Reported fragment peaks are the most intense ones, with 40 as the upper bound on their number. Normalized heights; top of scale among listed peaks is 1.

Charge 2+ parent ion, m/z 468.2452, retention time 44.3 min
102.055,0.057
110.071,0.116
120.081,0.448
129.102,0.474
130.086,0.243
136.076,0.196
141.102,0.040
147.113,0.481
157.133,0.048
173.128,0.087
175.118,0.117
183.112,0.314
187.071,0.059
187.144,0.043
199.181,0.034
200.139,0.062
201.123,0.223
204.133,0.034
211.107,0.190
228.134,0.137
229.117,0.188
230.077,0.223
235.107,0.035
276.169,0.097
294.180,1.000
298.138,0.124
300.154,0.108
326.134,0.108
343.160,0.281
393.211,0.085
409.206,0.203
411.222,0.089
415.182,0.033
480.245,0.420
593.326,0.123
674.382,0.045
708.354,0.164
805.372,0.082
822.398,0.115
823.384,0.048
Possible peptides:
1. LNDIADFK: secure
Modified residues: none; Mass error: -0.2 ppm; Share of listed intensity explained: 78%; Bond coverage: 7 of 7; Protein: Rhodanese domain-containing protein (HMPREF9195_00704, A0AA87TFB9); Protein positions: 95-102; Precursor neutral mass: 934.476 Da
Fragment matches:
102.055,0.057 = unknown
110.071,0.116 = unknown
120.081,0.448 = immonium F
129.102,0.474 = y1-18
130.086,0.243 = y1-17
136.076,0.196 = unknown
141.102,0.040 = unknown
147.113,0.481 = y1
157.133,0.048 = unknown
173.128,0.087 = unknown
175.118,0.117 = unknown
183.112,0.314 = unknown
187.071,0.059 = int(AD)
187.144,0.043 = unknown
199.181,0.034 = unknown
200.139,0.062 = a2
201.123,0.223 = int(DI-28)
204.133,0.034 = unknown
211.107,0.190 = b2-17
228.134,0.137 = b2
229.117,0.188 = int(DI)
230.077,0.223 = int(ND)
235.107,0.035 = unknown
276.169,0.097 = y2-18
294.180,1.000 = y2
298.138,0.124 = unknown
300.154,0.108 = int(DIA)
326.134,0.108 = b3-17
343.160,0.281 = b3
393.211,0.085 = unknown
409.206,0.203 = y3
411.222,0.089 = unknown
415.182,0.033 = int(DIAD)
480.245,0.420 = y4
593.326,0.123 = y5
674.382,0.045 = unknown
708.354,0.164 = y6
805.372,0.082 = y7-17
822.398,0.115 = y7
823.384,0.048 = unknown

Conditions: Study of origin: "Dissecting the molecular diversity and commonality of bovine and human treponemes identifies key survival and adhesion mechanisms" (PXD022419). Experimental condition: material: cell pellet. The enzyme used for digestion was trypsin. The instrument in this experiment was Q Exactive.